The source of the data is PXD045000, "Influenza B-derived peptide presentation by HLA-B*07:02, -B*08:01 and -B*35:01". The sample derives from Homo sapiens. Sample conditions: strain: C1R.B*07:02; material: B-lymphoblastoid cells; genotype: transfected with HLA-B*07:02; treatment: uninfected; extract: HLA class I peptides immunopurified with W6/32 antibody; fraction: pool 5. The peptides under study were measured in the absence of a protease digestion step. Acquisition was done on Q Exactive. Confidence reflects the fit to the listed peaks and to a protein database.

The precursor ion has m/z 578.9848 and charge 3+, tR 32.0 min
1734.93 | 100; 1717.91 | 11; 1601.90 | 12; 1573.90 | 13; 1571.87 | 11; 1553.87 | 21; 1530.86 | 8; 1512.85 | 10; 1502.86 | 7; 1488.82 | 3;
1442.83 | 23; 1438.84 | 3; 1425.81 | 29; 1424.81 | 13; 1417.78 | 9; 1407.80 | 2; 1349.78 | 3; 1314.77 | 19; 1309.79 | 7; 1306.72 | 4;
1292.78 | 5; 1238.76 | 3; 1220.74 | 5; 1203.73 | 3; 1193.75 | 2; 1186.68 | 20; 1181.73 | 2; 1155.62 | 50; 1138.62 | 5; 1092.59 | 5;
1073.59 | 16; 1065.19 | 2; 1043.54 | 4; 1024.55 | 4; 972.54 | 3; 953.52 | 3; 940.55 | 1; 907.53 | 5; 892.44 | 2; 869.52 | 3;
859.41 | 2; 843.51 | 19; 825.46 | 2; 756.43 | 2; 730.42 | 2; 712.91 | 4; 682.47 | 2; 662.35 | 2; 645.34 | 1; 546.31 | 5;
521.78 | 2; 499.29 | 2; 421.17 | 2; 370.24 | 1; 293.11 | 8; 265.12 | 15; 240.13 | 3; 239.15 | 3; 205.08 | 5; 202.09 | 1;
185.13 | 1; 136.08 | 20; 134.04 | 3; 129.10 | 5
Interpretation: YEQKITELRQKLAD - very strong
Modifications: none
Elemental formula: C76H127N21O25
Error: +0.8 ppm
Intensity explained: 69%
Backbone bonds with an ion: 12 of 13
Protein: TNFAIP3-interacting protein 1 (TNIP1, Q15025)
Residues: 331-344
Residues the ladder does not order: R9-Q10
Peak identities: 134.04 = y1+; 205.08 = y2+; 730.42 = y6+; 843.51 = y7+; 972.54 = y8+; 1073.59 = y9+; 1186.68 = y10+; 1314.77 = y11+; 1442.83 = y12+; 1571.87 = y13+; 293.11 = b2+; 421.17 = b3+; 662.35 = b5+; 892.44 = b7+; 645.34 = b10++; 1417.78 = b11+; 1530.86 = b12+; 1601.90 = b13+; 1425.81 = y12-NH3+; 712.91 = y12-H2O++; 1553.87 = y13-H2O+; 1512.85 = b12-H2O+; 265.12 = a2+; 1502.86 = a12+; 1573.90 = a13+; 1734.93 = prec+; 185.13 = LA internal; 370.24 = QKI internal; 499.29 = EQKI internal; 136.08 = imm Y